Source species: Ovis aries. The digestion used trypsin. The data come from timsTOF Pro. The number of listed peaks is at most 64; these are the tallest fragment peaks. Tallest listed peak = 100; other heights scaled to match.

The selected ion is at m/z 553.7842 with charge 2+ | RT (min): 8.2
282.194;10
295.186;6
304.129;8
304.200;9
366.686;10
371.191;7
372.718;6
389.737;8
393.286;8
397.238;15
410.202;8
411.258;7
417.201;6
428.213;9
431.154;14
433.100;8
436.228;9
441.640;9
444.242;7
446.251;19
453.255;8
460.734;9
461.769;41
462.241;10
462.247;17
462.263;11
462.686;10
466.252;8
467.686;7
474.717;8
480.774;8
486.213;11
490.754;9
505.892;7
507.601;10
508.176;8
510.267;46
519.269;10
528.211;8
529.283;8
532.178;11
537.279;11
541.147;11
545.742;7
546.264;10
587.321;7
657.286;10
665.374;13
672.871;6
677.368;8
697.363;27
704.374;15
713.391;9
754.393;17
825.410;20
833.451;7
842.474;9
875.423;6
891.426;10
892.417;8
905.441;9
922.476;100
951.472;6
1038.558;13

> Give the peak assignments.
922.476 -> y(10); 510.267 -> y(11) 2+; 697.363 -> y(7); 825.410 -> y(9); 754.393 -> y(8); 436.228 -> b(10)-NH3 2+; 905.441 -> y(10)-NH3; 410.202 -> b(5); 529.283 -> y(5)

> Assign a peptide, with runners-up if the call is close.
SPPAGPARPGAE (99%)

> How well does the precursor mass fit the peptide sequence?
Calculation gives m/z 553.7831, hence an error of +2.0 ppm.

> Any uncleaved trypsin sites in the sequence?
There are none.